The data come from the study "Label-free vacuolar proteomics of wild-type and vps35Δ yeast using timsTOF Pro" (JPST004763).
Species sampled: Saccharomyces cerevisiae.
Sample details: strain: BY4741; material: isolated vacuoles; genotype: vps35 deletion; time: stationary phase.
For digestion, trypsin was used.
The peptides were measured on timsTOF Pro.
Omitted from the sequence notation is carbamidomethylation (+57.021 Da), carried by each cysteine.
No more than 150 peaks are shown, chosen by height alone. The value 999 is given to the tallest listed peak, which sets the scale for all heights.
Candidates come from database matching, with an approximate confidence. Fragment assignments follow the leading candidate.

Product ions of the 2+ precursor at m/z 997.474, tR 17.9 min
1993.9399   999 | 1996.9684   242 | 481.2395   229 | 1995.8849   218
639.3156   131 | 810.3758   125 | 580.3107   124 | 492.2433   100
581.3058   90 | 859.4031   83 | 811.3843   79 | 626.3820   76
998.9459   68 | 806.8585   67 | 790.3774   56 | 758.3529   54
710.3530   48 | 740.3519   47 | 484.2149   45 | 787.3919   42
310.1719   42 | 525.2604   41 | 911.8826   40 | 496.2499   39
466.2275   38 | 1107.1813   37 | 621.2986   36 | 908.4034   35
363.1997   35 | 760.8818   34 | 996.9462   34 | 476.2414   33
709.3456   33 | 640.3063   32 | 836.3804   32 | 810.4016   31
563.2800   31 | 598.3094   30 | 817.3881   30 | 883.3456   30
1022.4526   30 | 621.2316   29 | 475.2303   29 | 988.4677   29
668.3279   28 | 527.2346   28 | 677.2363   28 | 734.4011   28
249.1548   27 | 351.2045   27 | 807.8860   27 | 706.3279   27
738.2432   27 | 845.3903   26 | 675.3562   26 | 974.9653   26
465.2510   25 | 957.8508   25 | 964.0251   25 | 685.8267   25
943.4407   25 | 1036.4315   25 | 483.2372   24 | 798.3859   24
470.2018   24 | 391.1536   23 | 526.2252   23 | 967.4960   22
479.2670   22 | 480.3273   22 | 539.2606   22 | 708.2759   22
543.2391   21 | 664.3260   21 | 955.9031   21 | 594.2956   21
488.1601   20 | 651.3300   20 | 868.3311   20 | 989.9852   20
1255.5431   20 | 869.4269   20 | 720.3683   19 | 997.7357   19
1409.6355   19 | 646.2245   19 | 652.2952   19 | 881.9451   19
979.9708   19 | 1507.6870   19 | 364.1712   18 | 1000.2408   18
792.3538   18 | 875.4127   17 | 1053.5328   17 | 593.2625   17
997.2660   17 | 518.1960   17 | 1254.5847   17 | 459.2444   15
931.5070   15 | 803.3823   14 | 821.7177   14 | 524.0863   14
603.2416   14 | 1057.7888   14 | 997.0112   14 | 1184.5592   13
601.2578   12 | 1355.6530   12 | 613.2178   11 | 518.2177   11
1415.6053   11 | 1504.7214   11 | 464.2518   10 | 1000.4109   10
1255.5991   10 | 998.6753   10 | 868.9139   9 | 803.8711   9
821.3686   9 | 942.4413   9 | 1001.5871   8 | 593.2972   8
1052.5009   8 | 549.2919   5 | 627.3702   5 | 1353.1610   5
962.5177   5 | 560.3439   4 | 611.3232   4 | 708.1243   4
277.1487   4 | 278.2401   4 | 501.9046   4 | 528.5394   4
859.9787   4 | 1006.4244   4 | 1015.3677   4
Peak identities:
mz,ion
310.1719,y2 +YK
481.2395,y4 +GN
580.3107,y5 +V
709.3456,y6 +E
810.4016,y7 +T
1254.5847,y11
1355.6530,y12 +T
859.4031,y15(2+) +SQF
492.2433,b4
639.3156,b5 +F
740.3519,b6 +T
1184.5592,b10
563.2800,y5-NH3
621.2986,b5-H2O
810.3758,b7-NH3
249.1548,a2
464.2518,a4
988.4677,precursor-H2O(2+)
1993.9399,precursor
526.2252,int YSQF
811.3843,b7-NH3 isotope
Sequence: LYSQFTSDELTEVGNYK
Confidence: high, 99%
Modifications: none
Formula: C89H132N20O32
Intensity explained: 42%
Protein's organism: Saccharomyces cerevisiae